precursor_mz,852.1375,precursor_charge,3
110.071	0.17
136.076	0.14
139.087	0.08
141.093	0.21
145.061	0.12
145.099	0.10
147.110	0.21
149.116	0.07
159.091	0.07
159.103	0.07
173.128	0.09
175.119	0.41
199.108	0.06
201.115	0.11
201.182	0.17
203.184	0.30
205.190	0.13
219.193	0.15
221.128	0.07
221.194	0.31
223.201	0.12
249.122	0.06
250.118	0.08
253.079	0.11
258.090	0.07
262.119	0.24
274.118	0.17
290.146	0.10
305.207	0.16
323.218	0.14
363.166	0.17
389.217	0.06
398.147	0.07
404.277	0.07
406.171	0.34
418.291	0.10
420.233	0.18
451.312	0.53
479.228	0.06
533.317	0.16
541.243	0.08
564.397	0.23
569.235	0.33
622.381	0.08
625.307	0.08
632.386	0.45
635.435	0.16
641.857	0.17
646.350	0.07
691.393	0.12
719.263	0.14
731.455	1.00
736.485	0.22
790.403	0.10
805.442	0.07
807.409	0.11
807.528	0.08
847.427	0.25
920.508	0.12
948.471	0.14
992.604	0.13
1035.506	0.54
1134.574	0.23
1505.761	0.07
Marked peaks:
  420.233 b1
  451.312 y1
  533.317 b2
  564.397 y2
  632.386 b3
  635.435 y3
  731.455 b4
  736.485 y4
  807.528 y5
  992.604 y7
Peptide call: [+304.2054]-DLVVPC[+57.0215]SATSDLGQATAIK[+304.2054]
Assignment confidence: 0.99
Modifications: an iTRAQ 8-plex tag on the N-terminus, carbamidomethylation on C6 and an iTRAQ 8-plex tag on K19; Formula: C96[13C]14H188N28[15N]2O36S; Theoretical neutral mass: 2553.3934 Da; Precursor mass error: -1.1 ppm; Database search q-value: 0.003; Organism: Penaeus vannamei; Residues the ladder does not order: P5-L12, G13-Q14

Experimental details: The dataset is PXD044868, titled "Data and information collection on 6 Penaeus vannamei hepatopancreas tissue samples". The sample was taken from Penaeus vannamei. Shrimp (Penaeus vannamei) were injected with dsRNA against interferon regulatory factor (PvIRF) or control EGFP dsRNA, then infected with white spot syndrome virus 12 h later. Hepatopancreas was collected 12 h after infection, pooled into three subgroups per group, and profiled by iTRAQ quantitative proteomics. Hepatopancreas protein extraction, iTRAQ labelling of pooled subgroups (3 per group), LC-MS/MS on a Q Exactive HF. enzyme=trypsin. Measurements were performed with Q Exactive HF as the instrument.